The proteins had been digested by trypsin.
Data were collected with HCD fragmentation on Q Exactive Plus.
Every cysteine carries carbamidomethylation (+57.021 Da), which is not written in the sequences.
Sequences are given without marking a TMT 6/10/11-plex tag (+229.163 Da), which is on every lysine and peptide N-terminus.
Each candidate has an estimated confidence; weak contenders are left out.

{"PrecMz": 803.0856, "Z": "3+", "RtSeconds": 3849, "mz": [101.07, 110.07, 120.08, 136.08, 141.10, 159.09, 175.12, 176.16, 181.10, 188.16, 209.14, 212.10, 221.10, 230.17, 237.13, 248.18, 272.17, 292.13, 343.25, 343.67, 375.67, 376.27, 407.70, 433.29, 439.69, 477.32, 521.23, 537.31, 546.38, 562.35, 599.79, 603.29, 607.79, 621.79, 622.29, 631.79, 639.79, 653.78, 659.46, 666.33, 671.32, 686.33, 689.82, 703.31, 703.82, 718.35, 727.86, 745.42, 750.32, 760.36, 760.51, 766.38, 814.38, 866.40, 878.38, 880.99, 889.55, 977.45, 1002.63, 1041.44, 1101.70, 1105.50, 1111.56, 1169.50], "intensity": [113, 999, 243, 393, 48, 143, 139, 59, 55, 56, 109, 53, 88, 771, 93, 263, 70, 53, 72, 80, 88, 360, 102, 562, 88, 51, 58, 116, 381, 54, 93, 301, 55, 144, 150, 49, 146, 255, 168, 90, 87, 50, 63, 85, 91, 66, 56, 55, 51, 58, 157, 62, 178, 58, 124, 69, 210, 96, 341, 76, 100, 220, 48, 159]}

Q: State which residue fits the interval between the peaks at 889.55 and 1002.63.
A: A residue mass of 113.08, that of leucine or isoleucine (L/I), matches the observed gap of 113.08.

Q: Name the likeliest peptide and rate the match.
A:
1. GSNDM(+15.99)QYQHVIETLIGK	0.90

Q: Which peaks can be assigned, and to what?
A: 101.07 -> immonium Q; 110.07 -> immonium H; 136.08 -> immonium Y; 209.14 -> HV-CO internal; 230.17 -> intact tag; 237.13 -> HV internal; 292.13 -> QY internal; 376.27 -> y1; 433.29 -> y2; 546.38 -> y3; 603.29 -> b4; 653.78 -> b9^2; 659.46 -> y4; 686.33 -> b5-CH4SO; 703.31 -> b10^2; 703.82 -> b10^2 13C; 750.32 -> b5; 760.51 -> y5; 814.38 -> b6-CH4SO; 878.38 -> b6; 889.55 -> y6; 977.45 -> b7-CH4SO; 1002.63 -> y7; 1041.44 -> b7; 1101.70 -> y8; 1105.50 -> b8-CH4SO; 1169.50 -> b8

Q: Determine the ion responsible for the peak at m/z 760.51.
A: The identity of the m/z 760.51 peak is y5: the last 5 residues (TLIGK), charge 1+.

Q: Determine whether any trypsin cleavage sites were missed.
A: Count: 0.